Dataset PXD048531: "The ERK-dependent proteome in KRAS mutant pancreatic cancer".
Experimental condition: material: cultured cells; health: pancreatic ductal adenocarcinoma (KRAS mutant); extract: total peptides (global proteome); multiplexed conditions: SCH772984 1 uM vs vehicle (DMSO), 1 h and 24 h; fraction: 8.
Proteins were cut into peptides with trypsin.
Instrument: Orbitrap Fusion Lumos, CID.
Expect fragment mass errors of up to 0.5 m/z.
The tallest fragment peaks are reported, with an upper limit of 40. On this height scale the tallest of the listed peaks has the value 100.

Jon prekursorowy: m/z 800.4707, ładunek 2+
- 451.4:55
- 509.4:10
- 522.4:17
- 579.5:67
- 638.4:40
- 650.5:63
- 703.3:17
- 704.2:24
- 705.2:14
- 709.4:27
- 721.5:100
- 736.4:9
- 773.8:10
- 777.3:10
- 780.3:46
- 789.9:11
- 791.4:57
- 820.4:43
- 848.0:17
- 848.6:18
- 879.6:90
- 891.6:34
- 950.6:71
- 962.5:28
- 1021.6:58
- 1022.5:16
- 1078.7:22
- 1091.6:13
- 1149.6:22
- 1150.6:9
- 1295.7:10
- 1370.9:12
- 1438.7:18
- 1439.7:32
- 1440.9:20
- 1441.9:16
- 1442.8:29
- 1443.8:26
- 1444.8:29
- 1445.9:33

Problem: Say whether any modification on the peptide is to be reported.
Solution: Yes, namely a TMTpro tag on the N-terminus and a TMTpro tag on K11.

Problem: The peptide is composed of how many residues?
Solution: Peptide length = 11 residues.

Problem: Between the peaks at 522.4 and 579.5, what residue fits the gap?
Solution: The interval measures 57.1 and matches glycine (G), residue mass 57.0.

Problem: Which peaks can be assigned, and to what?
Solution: 451.4 (y1); 522.4 (y2); 579.5 (y3); 650.5 (y4); 721.5 (y5); 820.4 (y6); 891.6 (y7); 962.5 (y8); 1091.6 (y9); 509.4 (b2); 638.4 (b3); 709.4 (b4); 780.3 (b5); 879.6 (b6); 950.6 (b7); 1021.6 (b8); 1078.7 (b9); 1149.6 (b10); 791.4 (parent-H2O^2+); 1022.5 (b8 isotope); 1150.6 (b10 isotope)

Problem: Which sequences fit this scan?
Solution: (+304.21)-GFEAAVAAGAK(+304.21) - almost certain, 99%

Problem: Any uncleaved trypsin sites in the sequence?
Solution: Zero.

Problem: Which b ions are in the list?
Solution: b2, b3, b4, b5, b6, b7, b8, b9 and b10.

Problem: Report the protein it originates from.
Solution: Hydroxymethylglutaryl-CoA lyase, mitochondrial (HMGCL, P35914), residues 112 to 122.

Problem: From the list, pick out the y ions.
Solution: y1, y2, y3, y4, y5, y6, y7, y8 and y9.